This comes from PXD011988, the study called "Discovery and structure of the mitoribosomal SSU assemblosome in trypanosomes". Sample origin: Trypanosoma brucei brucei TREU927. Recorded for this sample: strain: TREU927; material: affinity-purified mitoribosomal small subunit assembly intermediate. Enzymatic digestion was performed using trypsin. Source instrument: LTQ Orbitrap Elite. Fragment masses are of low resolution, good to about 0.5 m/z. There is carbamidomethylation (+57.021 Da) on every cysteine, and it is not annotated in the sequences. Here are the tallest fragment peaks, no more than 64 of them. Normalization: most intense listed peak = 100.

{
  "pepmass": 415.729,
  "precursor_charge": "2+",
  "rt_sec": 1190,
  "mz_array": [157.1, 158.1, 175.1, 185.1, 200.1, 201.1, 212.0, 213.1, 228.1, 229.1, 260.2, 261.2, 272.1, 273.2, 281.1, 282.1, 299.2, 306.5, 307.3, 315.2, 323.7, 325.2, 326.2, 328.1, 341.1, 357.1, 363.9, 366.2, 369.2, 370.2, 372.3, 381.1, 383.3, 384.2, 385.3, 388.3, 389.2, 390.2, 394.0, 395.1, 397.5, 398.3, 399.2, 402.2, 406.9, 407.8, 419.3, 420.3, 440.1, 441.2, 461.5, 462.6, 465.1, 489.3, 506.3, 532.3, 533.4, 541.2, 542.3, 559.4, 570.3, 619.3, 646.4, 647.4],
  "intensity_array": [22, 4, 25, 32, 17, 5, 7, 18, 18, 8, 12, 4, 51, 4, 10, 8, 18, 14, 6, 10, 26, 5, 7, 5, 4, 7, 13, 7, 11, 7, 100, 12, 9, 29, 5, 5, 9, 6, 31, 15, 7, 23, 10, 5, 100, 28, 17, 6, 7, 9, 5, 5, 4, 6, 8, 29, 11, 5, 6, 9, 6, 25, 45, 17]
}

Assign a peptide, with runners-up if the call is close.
{"SPNLFPR": 0.99}

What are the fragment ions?
a(2) 157.1, y(1) 175.1, b(2) 185.1, y(2) 272.1, b(3)-H2O 281.1, b(3) 299.2, y(5) 2+ 323.7, y(6) 2+ 372.3, y(3)-NH3 402.2, precursor-H2O 2+ 406.9, y(3) 419.3, y(3) isotope 420.3, y(4) 532.3, y(4) isotope 533.4, b(5)-NH3 542.3, b(5) 559.4, y(5) 646.4, y(5) isotope 647.4